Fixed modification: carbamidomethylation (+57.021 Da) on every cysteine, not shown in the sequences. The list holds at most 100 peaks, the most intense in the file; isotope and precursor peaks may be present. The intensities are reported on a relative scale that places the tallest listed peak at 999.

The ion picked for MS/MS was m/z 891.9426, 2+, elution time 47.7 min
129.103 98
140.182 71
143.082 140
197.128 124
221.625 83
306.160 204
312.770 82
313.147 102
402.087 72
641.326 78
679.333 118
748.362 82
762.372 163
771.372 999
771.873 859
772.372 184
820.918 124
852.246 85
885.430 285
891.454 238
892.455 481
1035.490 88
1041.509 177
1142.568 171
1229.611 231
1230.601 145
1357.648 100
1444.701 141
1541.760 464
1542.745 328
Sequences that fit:
  AAVPSGASTGVHEALEMR, 99%
Modified residues: none; Formula: C74H123N23O26S; Calculated monoisotopic mass: 1781.8730 Da; Precursor mass error: -1.3 ppm; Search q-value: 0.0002; Observed mass: 1781.871 Da; Order not fixed by the main ion series: G6-A7, G10-V11, E13-E16, M17-R18
Annotated peaks: 143.082 = b2, 197.128 = int(VP), 306.160 = y2, 641.326 = b8, 679.333 = y13 2+, 748.362 = y6, 762.372 = y15-H2O 2+, 771.372 = y15 2+, 771.873 = y15 2+ M+1, 772.372 = y15 2+ M+2, 820.918 = y16 2+, 885.430 = y7, 1041.509 = y9, 1142.568 = y10, 1229.611 = y11, 1357.648 = y13, 1444.701 = y14, 1541.760 = y15

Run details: The enzyme used for digestion was trypsin. The spectra were recorded on Q Exactive HF.